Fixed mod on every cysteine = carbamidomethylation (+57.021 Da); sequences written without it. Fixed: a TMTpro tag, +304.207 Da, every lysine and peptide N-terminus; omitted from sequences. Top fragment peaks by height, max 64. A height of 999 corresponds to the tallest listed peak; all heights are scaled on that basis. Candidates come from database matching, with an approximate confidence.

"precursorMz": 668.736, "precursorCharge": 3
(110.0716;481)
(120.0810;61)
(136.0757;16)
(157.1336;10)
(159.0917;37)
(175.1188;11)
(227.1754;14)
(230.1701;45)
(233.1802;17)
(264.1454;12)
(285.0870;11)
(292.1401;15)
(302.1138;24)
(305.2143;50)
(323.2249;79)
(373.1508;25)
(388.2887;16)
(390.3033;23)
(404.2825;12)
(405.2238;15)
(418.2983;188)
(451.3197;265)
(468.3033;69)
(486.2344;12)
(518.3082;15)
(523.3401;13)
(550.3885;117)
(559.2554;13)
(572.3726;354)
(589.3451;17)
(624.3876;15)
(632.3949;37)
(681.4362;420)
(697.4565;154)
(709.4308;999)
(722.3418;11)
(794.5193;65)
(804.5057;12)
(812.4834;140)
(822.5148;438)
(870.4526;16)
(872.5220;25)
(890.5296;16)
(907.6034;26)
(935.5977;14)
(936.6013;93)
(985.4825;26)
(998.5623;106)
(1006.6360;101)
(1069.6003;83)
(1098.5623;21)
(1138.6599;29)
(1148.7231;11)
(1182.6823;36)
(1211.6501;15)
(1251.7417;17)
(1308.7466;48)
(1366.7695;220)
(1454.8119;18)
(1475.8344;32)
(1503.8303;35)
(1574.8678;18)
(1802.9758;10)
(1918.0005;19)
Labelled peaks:
y1 +K 451.3197
y2 +V 550.3885
y3 +F 697.4565
y4 +D 812.4834
y5 +W 998.5623
y6 +A 1069.6003
y7 +L 1182.6823
b1 +L 418.2983
b3 +PG 572.3726
b4 +H 709.4308
b5 +L 822.5148
b6 +L 935.5977
b6^2+ 468.3033
b7 +A 1006.6360
b10 +WDF 1454.8119
b5-H2O 804.5057
a1 390.3033
a4 681.4362
a5 794.5193
a6 907.6034
LL internal 227.1754
PGH internal 292.1401
WD internal 302.1138
AWD internal 373.1508
PGHL internal 405.2238
LAWD internal 486.2344
PGHLL internal 518.3082
PGHLLA internal 589.3451
H immonium 110.0716
F immonium 120.0810
W immonium 159.0917
tag ion 305.2143
Putative IDs:
1. LPGHLLAWDFVK, high
PTMs: only the fixed ones | Formula: C85[13C]14H152N18[15N]4O21 | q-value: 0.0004 | Residues whose order the peaks leave open: P2-G3

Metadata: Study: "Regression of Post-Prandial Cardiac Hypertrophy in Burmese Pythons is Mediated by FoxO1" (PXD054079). The analysed material came from Python bivittatus. Recorded for this sample: material: heart ventricle tissue; mixed: pooled feeding timepoints (TMT multiplex). Digestion protease: trypsin. The peptides were measured on Q Exactive HF-X. The peak lists were processed by MaxQuant, which moves fragments of known charge to their 1+ m/z.